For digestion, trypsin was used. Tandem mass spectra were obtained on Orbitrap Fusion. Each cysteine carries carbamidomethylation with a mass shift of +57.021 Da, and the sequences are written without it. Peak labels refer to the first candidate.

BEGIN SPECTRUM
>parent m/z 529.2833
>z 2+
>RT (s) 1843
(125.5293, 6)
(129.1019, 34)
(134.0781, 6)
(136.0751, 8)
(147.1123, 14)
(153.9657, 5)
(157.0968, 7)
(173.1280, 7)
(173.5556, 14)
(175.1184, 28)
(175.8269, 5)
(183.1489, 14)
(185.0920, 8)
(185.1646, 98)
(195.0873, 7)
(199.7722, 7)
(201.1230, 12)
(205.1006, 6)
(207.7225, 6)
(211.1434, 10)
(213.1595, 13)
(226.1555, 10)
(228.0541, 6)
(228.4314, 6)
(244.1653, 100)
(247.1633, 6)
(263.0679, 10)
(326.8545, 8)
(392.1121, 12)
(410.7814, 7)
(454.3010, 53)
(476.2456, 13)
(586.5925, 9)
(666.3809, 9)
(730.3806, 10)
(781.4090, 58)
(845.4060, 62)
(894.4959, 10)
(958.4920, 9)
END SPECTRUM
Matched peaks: y1 (147.1123), y2 (244.1653), y4 (454.3010), y6 (730.3806), y7 (845.4060), y8 (958.4920), b2 (213.1595), y1-H2O (129.1019), y2-H2O (226.1555), y6-CH4SO (666.3809), y7-CH4SO (781.4090), y8-CH4SO (894.4959), a2 (185.1646), internal PL-CO (183.1489), internal PL (211.1434), internal DM(ox) (263.0679), internal DM(ox)E (392.1121)
Assignment: VLDM(ox)EPLPK, 99%
PTMs: oxidation on M4
Calculated monoisotopic mass: 1056.5525 Da
Precursor error: -0.5 ppm
Intensity explained: 74%
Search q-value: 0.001